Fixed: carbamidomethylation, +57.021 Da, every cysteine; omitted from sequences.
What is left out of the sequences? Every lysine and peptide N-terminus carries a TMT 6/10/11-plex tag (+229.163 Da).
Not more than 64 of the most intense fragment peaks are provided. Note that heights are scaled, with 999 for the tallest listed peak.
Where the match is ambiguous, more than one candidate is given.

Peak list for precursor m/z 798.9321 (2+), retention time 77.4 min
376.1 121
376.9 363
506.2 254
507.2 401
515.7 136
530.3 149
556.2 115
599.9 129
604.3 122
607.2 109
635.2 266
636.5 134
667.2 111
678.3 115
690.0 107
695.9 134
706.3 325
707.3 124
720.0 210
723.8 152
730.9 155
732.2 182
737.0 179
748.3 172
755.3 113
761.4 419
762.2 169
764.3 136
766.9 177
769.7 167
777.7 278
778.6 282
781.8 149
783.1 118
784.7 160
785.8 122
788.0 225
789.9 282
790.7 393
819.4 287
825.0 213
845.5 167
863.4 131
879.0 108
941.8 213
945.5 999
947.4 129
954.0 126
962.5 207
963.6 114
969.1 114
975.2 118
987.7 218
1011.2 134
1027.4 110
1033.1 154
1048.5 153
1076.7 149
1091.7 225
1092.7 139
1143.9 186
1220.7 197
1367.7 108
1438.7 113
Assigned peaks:
  962.5 y8
  1091.7 y9 +E
  1220.7 y10 +E
  376.9 b1 +F
  506.2 b2 +E
  635.2 b3 +E
  706.3 b4 +A
  819.4 b5 +L
  947.4 b6 +Q
  1048.5 b7 +T
  761.4 y6-NH3
  945.5 y8-NH3
  607.2 a3
  678.3 a4
  789.9 precursor-H2O++
  707.3 b4 M+1
  762.2 y6-NH3 M+1
  963.6 y8 M+1
  1092.7 y9 M+1
Best hit: FEEALQTIFNR - 0.99
PTMs: only the fixed ones; Error: -0.9 ppm; Share of listed intensity explained: 40%; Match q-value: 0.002; Protein match: Unconventional myosin-Id (MYO1D, O94832); Species: Homo sapiens; Precursor neutral mass: 1595.850 Da; Stretches of unproven order: I8-R11

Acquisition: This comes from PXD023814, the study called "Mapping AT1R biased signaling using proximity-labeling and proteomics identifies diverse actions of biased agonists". Species: Homo sapiens. Sample details: material: cells (streptavidin-enriched proximity-labeled proteins); genotype: doxycycline-inducible AT1R-APEX overexpression; extract: biotin-streptavidin enrichment; method: TMT multiplexed labeling, Orbitrap. Peptides were generated by digestion with trypsin. Spectra were acquired by CID fragmentation. Fragment m/z values are accurate only to about 0.5.